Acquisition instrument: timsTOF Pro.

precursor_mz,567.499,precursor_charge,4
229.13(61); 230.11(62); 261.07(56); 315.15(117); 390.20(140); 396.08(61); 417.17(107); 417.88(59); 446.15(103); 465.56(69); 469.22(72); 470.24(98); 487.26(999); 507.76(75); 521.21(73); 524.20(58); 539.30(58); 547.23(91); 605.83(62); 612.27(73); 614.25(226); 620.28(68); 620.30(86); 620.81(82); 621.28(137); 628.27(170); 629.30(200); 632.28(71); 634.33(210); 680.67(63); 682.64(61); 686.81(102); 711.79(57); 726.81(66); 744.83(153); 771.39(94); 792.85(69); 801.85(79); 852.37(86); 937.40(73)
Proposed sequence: QTFGMTNDDQDKDHFPTNR - 90%
Formula: C94H139N29O35S
Share of listed intensity explained: 54%
Bonds covered: 8 of 18
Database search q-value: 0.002
Protein's organism: Cicer arietinum
Measured neutral mass: 2265.967 Da
Order not fixed by the main ion series: Q1-T2, F3-D8, Q10-D11, K12-D13, T17-R19
Identified fragments: 390.20 is y3 +TNR, 487.26 is y4 +P, 634.33 is y5 +F, 771.39 is y6 +H, 507.76 is y8(2+) +KD, 629.30 is y10(2+) +QD, 686.81 is y11(2+) +D, 230.11 is b2 +QT, 470.24 is y4-NH3, 620.30 is y10-H2O(2+), 792.85 is y13-NH3(2+), 937.40 is y16-NH3(2+), 417.17 is b4-NH3, 547.23 is b5-H2O, 446.15 is internal TNDD